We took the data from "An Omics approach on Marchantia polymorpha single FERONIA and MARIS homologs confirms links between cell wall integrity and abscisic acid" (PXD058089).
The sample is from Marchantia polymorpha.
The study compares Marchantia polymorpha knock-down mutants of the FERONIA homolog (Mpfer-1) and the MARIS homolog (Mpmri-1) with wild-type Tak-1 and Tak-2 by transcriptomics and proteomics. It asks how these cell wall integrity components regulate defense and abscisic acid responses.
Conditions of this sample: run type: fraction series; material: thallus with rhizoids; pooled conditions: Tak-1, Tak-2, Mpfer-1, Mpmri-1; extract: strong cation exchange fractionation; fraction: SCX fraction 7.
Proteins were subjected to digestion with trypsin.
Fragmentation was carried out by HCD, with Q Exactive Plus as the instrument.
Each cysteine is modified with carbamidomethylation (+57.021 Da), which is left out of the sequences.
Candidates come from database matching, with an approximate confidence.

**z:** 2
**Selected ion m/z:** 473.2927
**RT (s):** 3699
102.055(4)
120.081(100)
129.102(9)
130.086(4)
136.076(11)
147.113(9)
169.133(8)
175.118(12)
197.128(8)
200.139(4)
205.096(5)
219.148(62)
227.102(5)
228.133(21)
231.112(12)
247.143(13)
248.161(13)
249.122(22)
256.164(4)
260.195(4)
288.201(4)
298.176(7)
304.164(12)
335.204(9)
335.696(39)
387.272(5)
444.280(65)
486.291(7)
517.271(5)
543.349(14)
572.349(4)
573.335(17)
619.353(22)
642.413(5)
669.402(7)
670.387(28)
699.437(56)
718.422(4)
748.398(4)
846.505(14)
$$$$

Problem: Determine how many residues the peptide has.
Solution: Residue count: 9.

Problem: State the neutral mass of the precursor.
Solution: The calculation (m/z − 1.00728) × 2 returns 944.571 Da.

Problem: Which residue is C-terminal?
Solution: Lysine, written K.

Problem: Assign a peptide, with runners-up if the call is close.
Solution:
1. VFGVVPVTK: almost certain

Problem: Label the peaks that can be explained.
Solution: 120.08 -> immonium F | 444.28 -> y4 | 219.15 -> a2 | 699.44 -> y7 | 846.51 -> y8 | 543.35 -> y5 | 247.14 -> b2 | 248.16 -> y2 | 304.16 -> b3 | 129.10 -> y1-H2O | 147.11 -> y1 | 197.13 -> internal VP | 169.13 -> internal VP-CO | 298.18 -> internal PVT | 642.41 -> y6 | 205.10 -> internal FG | 130.09 -> y1-NH3 | 256.16 -> internal GVV

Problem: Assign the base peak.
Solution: The peak at m/z 120.081 is immonium F: the immonium ion of phenylalanine.